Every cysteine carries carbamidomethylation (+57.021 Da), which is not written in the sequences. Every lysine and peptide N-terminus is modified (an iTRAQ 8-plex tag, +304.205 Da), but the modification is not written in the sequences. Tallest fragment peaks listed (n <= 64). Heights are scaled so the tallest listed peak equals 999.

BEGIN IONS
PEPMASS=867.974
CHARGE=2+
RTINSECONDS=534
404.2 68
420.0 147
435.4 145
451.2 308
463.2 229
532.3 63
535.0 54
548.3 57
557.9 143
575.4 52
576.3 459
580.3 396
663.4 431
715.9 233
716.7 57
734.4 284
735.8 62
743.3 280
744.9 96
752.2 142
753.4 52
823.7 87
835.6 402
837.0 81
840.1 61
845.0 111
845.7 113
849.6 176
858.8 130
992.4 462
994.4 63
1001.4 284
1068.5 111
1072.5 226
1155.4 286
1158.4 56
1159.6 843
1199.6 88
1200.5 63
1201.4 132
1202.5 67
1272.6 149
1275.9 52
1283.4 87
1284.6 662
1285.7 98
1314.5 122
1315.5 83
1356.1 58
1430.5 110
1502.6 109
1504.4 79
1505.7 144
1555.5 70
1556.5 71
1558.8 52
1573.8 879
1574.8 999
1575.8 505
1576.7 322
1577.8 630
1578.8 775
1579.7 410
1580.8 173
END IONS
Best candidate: GTISAEEYEK 0.99
Modifications: only the fixed ones; Calculated mass: 1733.9297 Da; Explained intensity: 39%; Bond coverage: 7 of 9; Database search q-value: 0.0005; From protein: 5-methyltetrahydropteroyltriglutamate--homocysteine methyltransferase (MET6, P05694); Protein's organism: Saccharomyces cerevisiae; Neutral mass: 1733.933 Da; Residues whose order the peaks leave open: G1-T2
Assigned peaks:
  451.2 y1
  463.2 b2
  548.3 a3
  576.3 b3
  580.3 y2
  663.4 b4
  734.4 b5
  743.3 y3
  858.8 precursor-H2O 2+
  992.4 b7
  1001.4 y5
  1072.5 y6
  1155.4 b8
  1159.6 y7
  1272.6 y8
  1284.6 b9
  1285.7 b9 iso1

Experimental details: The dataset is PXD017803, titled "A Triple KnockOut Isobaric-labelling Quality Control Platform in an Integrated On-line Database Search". Species of origin: Saccharomyces cerevisiae. Proteins were digested with trypsin. Which fragmentation method? CID. Fragment tolerance: 0.5 m/z.